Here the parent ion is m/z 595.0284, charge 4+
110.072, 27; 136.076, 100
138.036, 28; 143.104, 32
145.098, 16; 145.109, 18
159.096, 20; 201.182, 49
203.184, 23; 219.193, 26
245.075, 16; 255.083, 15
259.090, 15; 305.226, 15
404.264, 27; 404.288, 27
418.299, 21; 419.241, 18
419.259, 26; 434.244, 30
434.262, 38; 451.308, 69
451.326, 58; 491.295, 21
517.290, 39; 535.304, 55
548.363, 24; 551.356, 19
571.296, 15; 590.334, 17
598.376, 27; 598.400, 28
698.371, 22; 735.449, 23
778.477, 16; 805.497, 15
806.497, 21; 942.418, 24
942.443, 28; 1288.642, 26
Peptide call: (+304.21)-ETYEDFFMGM(+15.99)AHFK(+304.21) - 50%; (+304.21)-ETYEDFFM(+15.99)GMAHFK(+304.21) - 45%
Neutral mass: 2376.084 Da
Assignments (first sequence): immonium H at 110.072, immonium Y at 136.076, b1 at 434.262, y1 at 451.326, b2-H2O at 517.290, b2 at 535.304, y7(2+) at 571.296, y2 at 598.376, b3 at 698.371, y3 at 735.449, y4 at 806.497, b5 at 942.443, y8 at 1288.642

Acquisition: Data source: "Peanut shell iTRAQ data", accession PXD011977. Sample species: Arachis hypogaea. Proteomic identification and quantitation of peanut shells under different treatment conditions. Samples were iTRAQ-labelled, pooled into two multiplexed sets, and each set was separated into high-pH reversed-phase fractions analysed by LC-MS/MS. Sample conditions: run type: fraction series; material: shell; extract: high-pH reversed-phase peptide fraction; itraq channels: mixed treatment conditions. Proteolysis was carried out with trypsin. The experiment used TripleTOF 5600 as its mass spectrometer.